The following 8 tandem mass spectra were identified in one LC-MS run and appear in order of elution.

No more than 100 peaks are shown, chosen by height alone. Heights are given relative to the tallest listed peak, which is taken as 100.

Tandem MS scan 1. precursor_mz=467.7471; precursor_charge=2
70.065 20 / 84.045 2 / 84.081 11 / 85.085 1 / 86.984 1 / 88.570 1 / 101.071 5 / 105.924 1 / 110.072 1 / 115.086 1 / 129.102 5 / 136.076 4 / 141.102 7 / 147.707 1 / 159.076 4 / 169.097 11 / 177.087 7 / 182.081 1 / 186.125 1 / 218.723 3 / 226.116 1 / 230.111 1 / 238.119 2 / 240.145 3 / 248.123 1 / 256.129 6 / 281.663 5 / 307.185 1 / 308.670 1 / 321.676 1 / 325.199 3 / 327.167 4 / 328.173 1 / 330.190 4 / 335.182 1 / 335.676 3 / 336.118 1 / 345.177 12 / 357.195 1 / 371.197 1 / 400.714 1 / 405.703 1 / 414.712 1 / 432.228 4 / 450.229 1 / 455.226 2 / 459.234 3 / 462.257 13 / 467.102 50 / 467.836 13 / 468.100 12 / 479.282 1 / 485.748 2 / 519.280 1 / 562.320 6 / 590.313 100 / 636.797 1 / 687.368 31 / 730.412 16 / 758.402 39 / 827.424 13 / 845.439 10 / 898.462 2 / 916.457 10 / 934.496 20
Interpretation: APRHQPASA
Confidence in the match: very high
Runners-up: none in contention
PTMs: none | Explained intensity: 67% | Residues the ladder does not order: none
Annotation: 70.07 imm. P, 84.05 imm. Q-NH3, 101.07 imm. Q, 110.07 imm. H, 141.10 a2, 159.08 y2-H2O, 169.10 b2, 177.09 y2, 230.11 y3-H2O, 238.12 internal-PAS-H2O, 248.12 y3, 256.13 internal-PAS, 307.19 b3-H2O, 325.20 b3, 327.17 y4-H2O, 328.17 y4-H2O M+1, 335.18 b6-H2O²⁺, 335.68 b6-NH3²⁺, 345.18 y4, 371.20 b7-NH3²⁺, 414.71 b8-NH3²⁺, 432.23 y8²⁺, 455.23 y5-H2O, 459.23 precursor-NH3²⁺, 462.26 b4, 519.28 internal-PRHQ, 562.32 a5, 590.31 b5, 687.37 b6, 730.41 a7, 758.40 b7, 827.42 b8-H2O, 845.44 b8

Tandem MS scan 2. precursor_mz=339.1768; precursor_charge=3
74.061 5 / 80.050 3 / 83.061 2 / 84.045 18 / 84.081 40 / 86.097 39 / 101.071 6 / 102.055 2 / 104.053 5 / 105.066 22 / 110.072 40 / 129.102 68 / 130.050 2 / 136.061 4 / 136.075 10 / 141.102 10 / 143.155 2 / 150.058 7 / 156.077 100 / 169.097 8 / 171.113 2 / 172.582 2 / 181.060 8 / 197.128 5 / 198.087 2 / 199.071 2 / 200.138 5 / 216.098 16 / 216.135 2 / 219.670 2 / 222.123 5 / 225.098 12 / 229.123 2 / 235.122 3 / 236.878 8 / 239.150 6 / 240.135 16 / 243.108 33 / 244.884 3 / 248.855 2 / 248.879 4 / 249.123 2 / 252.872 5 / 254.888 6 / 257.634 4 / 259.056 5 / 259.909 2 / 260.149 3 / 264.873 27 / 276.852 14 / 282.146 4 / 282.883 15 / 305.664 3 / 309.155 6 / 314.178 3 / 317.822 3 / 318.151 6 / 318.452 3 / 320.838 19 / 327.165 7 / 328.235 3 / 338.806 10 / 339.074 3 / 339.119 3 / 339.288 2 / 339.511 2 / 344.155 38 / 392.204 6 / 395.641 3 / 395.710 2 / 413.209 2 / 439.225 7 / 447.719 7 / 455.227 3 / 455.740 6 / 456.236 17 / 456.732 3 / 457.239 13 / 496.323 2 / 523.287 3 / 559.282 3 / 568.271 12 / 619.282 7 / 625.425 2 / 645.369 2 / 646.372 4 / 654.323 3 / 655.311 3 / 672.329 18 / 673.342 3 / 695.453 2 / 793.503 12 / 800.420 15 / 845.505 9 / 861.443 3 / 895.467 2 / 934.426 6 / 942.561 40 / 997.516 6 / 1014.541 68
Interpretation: SQKSQLTSH
Confidence in the match: very high
Runners-up: none in contention
PTMs: none | Explained intensity: 44% | Residues the ladder does not order: S1-Q2, S4-Q5
Annotation: 74.06 imm. T, 84.05 imm. Q-NH3, 84.08 imm. K-NH3, 86.10 imm. L/I, 101.07 imm. Q, 110.07 imm. H, 156.08 y1, 172.58 y3²⁺, 198.09 b2-H2O, 199.07 b2-NH3, 216.10 b2, 225.10 y2-H2O, 229.12 y4²⁺, 243.11 y2, 327.17 b3-NH3, 344.16 y3, 392.20 y7-NH3²⁺, 413.21 b4-H2O, 439.23 y4-H2O, 455.74 y8-H2O²⁺, 456.24 y8-NH3²⁺, 559.28 b5, 568.27 y5-NH3, 654.32 y6-H2O, 672.33 y6, 800.42 y7

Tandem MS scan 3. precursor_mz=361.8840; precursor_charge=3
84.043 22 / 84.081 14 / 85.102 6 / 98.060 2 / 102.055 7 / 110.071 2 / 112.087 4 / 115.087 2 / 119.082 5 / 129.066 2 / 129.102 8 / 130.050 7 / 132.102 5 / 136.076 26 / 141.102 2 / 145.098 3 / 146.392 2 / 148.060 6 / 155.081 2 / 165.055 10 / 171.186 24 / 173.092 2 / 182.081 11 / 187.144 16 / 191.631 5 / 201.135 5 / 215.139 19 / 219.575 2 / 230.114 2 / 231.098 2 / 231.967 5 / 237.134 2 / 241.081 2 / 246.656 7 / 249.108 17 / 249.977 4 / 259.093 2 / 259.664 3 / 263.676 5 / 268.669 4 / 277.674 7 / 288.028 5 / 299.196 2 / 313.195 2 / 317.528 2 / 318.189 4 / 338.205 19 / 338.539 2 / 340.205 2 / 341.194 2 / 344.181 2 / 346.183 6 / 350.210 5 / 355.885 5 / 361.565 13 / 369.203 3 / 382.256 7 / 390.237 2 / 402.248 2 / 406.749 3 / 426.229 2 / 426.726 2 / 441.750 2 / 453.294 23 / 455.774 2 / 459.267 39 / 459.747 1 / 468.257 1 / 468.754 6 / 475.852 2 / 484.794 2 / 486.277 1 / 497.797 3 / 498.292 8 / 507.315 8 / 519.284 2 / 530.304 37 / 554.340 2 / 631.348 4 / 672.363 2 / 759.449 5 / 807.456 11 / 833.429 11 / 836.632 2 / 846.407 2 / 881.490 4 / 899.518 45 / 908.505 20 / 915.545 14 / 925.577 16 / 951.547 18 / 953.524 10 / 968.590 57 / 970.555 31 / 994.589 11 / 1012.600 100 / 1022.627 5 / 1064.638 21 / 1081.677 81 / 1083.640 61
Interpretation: APRKTAGNRL
Confidence in the match: very high
Runners-up: none in contention
PTMs: none | Explained intensity: 37% | Residues the ladder does not order: N8-R9
Annotation: 84.08 imm. K-NH3, 112.09 imm. R-NH3, 132.10 y1, 141.10 a2, 230.11 internal-TAG, 268.67 b5-H2O²⁺, 277.67 b5²⁺, 313.20 b6²⁺, 338.21 y9³⁺, 338.54 y9³⁺ M+1, 355.89 precursor-H2O³⁺, 382.26 internal-PRK, 402.25 y3, 453.29 b4, 459.27 y4, 468.26 b9-NH3²⁺, 497.80 y9-H2O²⁺, 498.29 y9-NH3²⁺, 530.30 y5, 554.34 b5, 631.35 y6, 759.45 y7, 915.55 y8, 994.59 y9-H2O, 1012.60 y9, 1083.64 precursor

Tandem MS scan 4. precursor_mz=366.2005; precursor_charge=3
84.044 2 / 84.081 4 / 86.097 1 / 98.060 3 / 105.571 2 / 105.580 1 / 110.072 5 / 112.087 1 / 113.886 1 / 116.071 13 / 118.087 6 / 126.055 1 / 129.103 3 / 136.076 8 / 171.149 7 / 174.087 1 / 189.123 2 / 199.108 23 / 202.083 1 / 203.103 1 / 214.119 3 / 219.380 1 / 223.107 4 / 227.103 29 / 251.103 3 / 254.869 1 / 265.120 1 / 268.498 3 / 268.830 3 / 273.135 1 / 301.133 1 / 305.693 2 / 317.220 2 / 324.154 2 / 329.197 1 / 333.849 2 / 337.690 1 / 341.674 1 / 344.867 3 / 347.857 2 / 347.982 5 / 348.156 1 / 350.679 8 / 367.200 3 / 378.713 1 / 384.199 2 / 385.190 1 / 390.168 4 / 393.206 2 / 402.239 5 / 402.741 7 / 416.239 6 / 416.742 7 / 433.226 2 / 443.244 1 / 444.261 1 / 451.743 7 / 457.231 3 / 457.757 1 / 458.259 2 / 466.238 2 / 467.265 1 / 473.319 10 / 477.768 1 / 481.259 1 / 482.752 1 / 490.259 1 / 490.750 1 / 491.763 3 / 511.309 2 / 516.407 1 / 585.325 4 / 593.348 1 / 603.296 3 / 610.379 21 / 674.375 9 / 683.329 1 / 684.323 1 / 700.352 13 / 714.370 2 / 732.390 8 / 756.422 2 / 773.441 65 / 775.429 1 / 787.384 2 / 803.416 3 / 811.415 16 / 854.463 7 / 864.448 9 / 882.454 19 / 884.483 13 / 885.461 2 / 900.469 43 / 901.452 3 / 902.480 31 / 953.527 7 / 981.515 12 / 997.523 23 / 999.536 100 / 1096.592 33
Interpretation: PPEYHRKAV
Confidence in the match: very high
Runners-up: none in contention
PTMs: none | Explained intensity: 59% | Residues the ladder does not order: none
Annotation: 84.04 imm. E-H2O, 84.08 imm. K-NH3, 110.07 imm. H, 112.09 imm. R-NH3, 118.09 y1, 136.08 imm. Y, 189.12 y2, 199.11 internal-PE-CO, 227.10 internal-PE, 305.69 y5²⁺, 317.22 y3, 324.15 b3, 333.85 y8³⁺, 378.71 y6-NH3²⁺, 390.17 internal-PEY, 451.74 y7²⁺, 457.23 internal-YHR, 473.32 y4, 481.26 b8-H2O²⁺, 490.26 b8²⁺, 491.76 y8-NH3²⁺, 585.33 internal-YHRK, 593.35 y5-NH3, 610.38 y5, 683.33 internal-PEYHR, 756.42 y6-NH3, 773.44 y6, 811.42 internal-PEYHRK, 884.48 y7-H2O, 885.46 y7-NH3, 902.48 y7, 981.52 y8-H2O, 999.54 y8, 1096.59 precursor

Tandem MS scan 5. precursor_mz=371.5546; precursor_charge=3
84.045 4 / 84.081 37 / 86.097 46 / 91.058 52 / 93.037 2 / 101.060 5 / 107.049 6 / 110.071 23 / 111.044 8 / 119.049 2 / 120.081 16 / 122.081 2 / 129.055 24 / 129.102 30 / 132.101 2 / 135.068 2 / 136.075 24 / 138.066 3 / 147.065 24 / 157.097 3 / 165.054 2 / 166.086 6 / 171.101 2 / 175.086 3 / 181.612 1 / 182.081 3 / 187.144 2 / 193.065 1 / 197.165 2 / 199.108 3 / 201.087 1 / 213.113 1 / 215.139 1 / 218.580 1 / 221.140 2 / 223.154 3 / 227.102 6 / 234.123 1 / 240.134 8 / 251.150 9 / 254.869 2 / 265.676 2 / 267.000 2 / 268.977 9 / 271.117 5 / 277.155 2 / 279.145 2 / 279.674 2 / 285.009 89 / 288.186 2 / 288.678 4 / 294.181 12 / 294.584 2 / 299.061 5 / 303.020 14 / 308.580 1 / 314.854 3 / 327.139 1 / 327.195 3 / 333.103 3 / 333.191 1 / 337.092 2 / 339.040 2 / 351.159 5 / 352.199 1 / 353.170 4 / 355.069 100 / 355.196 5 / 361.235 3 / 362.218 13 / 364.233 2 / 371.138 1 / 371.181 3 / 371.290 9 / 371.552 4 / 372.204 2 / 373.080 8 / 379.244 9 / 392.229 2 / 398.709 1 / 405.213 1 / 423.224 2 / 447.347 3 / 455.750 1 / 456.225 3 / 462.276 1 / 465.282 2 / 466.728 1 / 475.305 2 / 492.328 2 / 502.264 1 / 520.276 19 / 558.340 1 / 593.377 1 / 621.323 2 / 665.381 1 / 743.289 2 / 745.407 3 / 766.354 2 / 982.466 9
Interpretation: KLHITPEKF
Confidence in the match: very high
Runners-up: none in contention
PTMs: none | Explained intensity: 29% | Residues the ladder does not order: K1-H3
Annotation: 84.05 imm. E-H2O, 84.08 imm. K-NH3, 86.10 imm. L/I, 110.07 imm. H, 120.08 imm. F, 166.09 y1, 181.61 b3-NH3²⁺, 277.16 y2-NH3, 288.19 b5-H2O²⁺, 288.68 b5-NH3²⁺, 294.18 y2, 352.20 internal-HIT, 355.20 internal-PEK, 361.24 b3-H2O, 362.22 b3-NH3, 364.23 internal-LHI, 371.55 precursor³⁺, 379.24 b3, 405.21 y3-H2O, 423.22 y3, 465.28 b8-H2O²⁺, 475.31 b4-NH3, 492.33 b4, 502.26 y4-H2O, 520.28 y4, 593.38 b5, 621.32 y5

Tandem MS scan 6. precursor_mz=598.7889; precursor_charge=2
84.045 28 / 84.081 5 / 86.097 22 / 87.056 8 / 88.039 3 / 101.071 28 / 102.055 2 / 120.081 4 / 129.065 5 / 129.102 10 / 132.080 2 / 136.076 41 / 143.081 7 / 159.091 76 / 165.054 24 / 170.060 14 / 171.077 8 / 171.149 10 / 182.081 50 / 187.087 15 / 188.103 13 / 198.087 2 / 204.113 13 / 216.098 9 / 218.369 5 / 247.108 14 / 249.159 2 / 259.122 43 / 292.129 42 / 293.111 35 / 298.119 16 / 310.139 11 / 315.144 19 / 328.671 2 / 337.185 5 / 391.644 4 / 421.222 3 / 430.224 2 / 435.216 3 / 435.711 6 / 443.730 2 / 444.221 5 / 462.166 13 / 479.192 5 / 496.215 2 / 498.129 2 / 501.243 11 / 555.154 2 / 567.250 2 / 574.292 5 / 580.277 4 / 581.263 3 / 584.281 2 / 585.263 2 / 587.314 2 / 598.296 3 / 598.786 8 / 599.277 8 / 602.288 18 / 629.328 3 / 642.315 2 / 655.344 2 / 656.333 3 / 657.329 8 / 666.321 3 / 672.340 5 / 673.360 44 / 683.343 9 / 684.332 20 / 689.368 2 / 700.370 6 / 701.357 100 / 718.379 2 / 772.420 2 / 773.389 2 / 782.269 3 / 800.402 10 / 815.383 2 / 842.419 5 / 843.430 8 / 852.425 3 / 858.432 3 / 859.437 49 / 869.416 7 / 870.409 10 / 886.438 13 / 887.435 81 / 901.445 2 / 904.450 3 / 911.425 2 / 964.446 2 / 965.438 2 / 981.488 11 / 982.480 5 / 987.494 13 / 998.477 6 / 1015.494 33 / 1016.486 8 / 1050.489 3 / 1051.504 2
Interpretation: NTERTVWQY
Confidence in the match: very high
Runners-up: none in contention
PTMs: none | Explained intensity: 65% | Residues the ladder does not order: N1-T2, E3-R4
Annotation: 84.05 imm. E-H2O, 87.06 a1, 101.07 imm. Q, 102.06 imm. E, 136.08 imm. Y, 159.09 imm. W, 182.08 y1, 188.10 a2, 198.09 b2-H2O, 216.10 b2, 292.13 y2-H2O, 293.11 y2-NH3, 310.14 y2, 315.14 internal-WQ, 435.22 b7-H2O²⁺, 435.71 b7-NH3²⁺, 444.22 b7²⁺, 479.19 y3-NH3, 496.22 y3, 501.24 b4, 574.29 a5, 584.28 b5-H2O, 585.26 b5-NH3, 598.79 precursor²⁺, 602.29 b5, 673.36 a6, 683.34 b6-H2O, 684.33 b6-NH3, 701.36 b6, 859.44 a7, 870.41 b7-NH3, 887.44 b7, 964.45 y7-NH3, 987.49 a8, 1015.49 b8

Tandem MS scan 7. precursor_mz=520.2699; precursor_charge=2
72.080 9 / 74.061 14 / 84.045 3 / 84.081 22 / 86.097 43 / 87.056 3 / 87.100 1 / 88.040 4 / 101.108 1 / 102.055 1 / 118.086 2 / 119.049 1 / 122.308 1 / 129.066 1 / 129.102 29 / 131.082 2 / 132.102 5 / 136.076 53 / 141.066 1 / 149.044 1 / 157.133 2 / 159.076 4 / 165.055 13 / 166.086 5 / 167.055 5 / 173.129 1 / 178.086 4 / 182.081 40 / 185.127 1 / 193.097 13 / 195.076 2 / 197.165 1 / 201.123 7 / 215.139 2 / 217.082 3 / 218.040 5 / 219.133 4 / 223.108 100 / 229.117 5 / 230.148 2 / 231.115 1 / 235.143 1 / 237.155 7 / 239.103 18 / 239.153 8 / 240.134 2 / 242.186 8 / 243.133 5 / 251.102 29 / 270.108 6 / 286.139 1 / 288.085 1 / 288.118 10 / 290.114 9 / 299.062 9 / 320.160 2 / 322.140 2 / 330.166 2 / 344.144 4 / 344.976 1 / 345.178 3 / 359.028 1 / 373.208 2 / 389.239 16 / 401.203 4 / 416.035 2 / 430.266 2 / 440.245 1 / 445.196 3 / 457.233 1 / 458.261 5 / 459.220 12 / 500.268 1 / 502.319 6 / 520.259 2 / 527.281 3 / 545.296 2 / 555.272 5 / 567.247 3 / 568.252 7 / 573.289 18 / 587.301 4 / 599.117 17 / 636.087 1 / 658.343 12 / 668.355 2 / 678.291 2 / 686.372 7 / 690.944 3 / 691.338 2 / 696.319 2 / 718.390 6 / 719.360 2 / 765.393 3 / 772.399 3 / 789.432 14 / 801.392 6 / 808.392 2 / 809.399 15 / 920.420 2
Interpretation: SYASEIKEL
Confidence in the match: high
Runners-up: none in contention
PTMs: none | Explained intensity: 45% | Residues the ladder does not order: S1-Y2, S4-E5, K7-E8
Annotation: 84.05 imm. E-H2O, 84.08 imm. K-NH3, 86.10 imm. L/I, 87.10 imm. L/I M+1, 101.11 imm. K, 102.06 imm. E, 132.10 y1, 136.08 imm. Y, 223.11 a2, 243.13 y2-H2O, 251.10 b2, 270.11 internal-ASE-H2O, 288.12 internal-ASE, 322.14 b3, 330.17 internal-SEI, 389.24 y3, 401.20 internal-ASEI, 458.26 internal-SEIK, 500.27 internal-EIKE, 502.32 y4, 718.39 y6, 772.40 y7-NH3, 789.43 y7

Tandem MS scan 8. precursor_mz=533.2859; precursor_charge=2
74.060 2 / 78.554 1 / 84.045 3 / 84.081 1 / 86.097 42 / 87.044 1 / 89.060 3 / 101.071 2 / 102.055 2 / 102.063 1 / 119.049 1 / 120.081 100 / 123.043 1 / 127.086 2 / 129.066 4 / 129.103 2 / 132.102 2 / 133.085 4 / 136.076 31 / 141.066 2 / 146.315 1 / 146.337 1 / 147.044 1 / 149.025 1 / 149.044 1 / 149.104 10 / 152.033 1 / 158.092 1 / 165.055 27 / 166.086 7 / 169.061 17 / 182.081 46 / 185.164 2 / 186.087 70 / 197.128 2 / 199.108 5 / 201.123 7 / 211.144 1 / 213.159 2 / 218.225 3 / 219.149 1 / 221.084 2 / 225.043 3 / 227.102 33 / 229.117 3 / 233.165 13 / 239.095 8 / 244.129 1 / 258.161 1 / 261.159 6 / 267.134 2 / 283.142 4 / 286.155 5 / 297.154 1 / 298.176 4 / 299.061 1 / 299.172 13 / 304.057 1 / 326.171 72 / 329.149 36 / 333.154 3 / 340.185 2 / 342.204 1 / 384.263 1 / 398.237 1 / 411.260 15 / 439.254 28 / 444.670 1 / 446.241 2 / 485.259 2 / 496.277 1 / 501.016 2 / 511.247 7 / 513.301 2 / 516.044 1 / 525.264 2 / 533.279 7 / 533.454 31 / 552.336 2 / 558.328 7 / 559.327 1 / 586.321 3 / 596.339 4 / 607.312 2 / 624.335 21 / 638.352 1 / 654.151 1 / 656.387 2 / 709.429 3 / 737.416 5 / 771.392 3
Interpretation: GQIPEVIFY
Confidence in the match: very high
Runners-up: none in contention
PTMs: none | Explained intensity: 73% | Residues the ladder does not order: G1-Q2, P4-E5
Annotation: 84.05 imm. E-H2O, 86.10 imm. L/I, 101.07 imm. Q, 102.06 imm. E, 120.08 imm. F, 136.08 imm. Y, 158.09 a2, 169.06 b2-NH3, 182.08 y1, 185.16 internal-VI-CO, 186.09 b2, 199.11 internal-PE-CO, 201.12 internal-EV-CO, 211.14 internal-IP, 213.16 internal-VI, 227.10 internal-PE, 229.12 internal-EV, 233.17 internal-IF-CO, 261.16 internal-IF, 299.17 b3, 326.17 internal-PEV, 329.15 y2, 340.19 internal-IPE, 342.20 internal-EVI, 439.25 internal-IPEV, 525.26 b5, 586.32 internal-PEVIF, 596.34 a6, 607.31 b6-NH3, 624.34 b6, 737.42 b7

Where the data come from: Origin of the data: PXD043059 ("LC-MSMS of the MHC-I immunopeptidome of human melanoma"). Organism: Homo sapiens. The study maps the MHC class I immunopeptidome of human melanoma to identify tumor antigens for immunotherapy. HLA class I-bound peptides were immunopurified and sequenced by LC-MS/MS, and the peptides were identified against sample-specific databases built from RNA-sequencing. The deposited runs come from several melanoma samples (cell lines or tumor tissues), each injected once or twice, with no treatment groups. Sample preparation did not include digestion with a protease. Instrument for these spectra: orbitrap.